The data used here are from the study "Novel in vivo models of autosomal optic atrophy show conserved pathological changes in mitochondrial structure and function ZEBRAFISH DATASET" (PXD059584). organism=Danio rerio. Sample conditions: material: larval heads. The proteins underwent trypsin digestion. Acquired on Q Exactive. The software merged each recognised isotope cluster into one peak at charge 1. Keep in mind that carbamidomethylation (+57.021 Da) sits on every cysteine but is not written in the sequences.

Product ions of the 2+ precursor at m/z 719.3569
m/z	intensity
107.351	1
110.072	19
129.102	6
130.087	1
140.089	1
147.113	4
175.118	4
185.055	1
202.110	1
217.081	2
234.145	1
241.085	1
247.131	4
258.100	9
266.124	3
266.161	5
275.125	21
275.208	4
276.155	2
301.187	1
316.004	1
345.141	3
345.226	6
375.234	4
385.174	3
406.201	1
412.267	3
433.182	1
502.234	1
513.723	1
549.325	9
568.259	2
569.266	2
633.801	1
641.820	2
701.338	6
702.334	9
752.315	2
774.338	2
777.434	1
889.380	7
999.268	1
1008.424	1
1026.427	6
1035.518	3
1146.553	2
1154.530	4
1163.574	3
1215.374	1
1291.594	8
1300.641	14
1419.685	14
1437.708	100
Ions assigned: 147.113 -> y1 +K | 275.208 -> y2 +K | 412.267 -> y3 +H | 549.325 -> y4 +H | 777.434 -> y6 +ID | 1035.518 -> y8 +EE | 1163.574 -> y9 +Q | 1300.641 -> y10 +H | 275.125 -> b2 +HH | 889.380 -> b7 | 1026.427 -> b8 +H | 513.723 -> b8++ | 1291.594 -> b10 +HK | 129.102 -> y1-H2O | 130.087 -> y1-NH3 | 1146.553 -> y9-NH3 | 641.820 -> y10-H2O++ | 385.174 -> b3-H2O | 1008.424 -> b8-H2O | 247.131 -> a2 | 110.072 -> immonium H
Leading candidate: HHQEEIDHHKK
Posterior probability: 90%
Modified residues: none
Molecular formula: C61H92N22O19
Theoretical neutral mass: 1436.6909 Da
Precursor error: +5.8 ppm
Intensity explained: 39%
Bonds covered: 8 of 10
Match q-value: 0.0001
From protein: ATPase inhibitor B, mitochondrial (atp5if1b, Q1LYB6)
Order not fixed by the main ion series: I6-D7